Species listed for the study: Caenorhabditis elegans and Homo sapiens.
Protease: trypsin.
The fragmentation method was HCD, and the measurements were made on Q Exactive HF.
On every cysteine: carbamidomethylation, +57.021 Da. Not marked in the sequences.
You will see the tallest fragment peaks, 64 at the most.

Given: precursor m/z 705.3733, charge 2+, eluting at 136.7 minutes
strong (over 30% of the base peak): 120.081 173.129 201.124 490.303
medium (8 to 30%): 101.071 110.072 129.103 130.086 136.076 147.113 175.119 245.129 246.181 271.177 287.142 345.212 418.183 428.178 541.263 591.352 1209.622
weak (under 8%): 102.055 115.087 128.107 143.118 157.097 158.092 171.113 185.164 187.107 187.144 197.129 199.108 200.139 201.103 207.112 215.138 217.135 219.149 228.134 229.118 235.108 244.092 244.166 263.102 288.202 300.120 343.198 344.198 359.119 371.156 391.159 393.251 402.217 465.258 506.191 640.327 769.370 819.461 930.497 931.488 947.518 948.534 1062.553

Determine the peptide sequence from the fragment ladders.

In neutral form, the 2+ precursor at m/z 705.3733 has a mass of 1408.732 Da.

Start at 19.018 (water plus a proton) and follow the y series from the C-terminus:
y1 147.113: +128.095 = K
y2 246.181: +99.068 = V
y3 393.251: +147.070 = F
y4 490.303: +97.052 = P
y5 591.352: +101.049 = T
y7 819.461: +228.109 = maybe D + L/I, or E + V, or M + P; order not shown
y8 947.518: +128.057 = Q
y9 1062.553: +115.035 = D
y10 1209.622: +147.069 = F
The whole peptide (MH+) lies 200.12 above the last y ion, matching maybe L/I + S, or T + V; order not shown

Together the steps give <gap 200.12>FDQ<gap 228.109>TPFVK, with each open stretch written as its mass.

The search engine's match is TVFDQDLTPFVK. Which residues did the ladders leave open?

TV accounts for the 200.12 gap (calc. 200.116).
DL accounts for the 228.109 gap (calc. 228.111).
The whole peptide comes to 1408.724 Da, against 1408.732 measured.

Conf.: very high
Peaks accounted for:
- imm Q, 101.071
- imm F, 120.081
- y1-H2O, 129.103
- y1-NH3, 130.086
- y1, 147.113
- internal-TP-CO, 171.113
- a2, 173.129
- internal-LT-CO, 187.144
- internal-LT-H2O, 197.129
- internal-TP, 199.108
- b2, 201.124
- internal-LT, 215.138
- internal-PF-CO, 217.135
- internal-DL, 229.118
- internal-FD-CO, 235.108
- internal-DQ, 244.092
- internal-PF, 245.129
- y2, 246.181
- internal-FD, 263.102
- internal-PFV, 344.198
- internal-DQD, 359.119
- internal-FDQ, 391.159
- y3, 393.251
- y8-H2O²⁺, 465.258
- y4, 490.303
- internal-FDQD, 506.191
- y5, 591.352
- y7, 819.461
- y8-NH3, 930.497
- y8, 947.518
- y9, 1062.553
- y10, 1209.622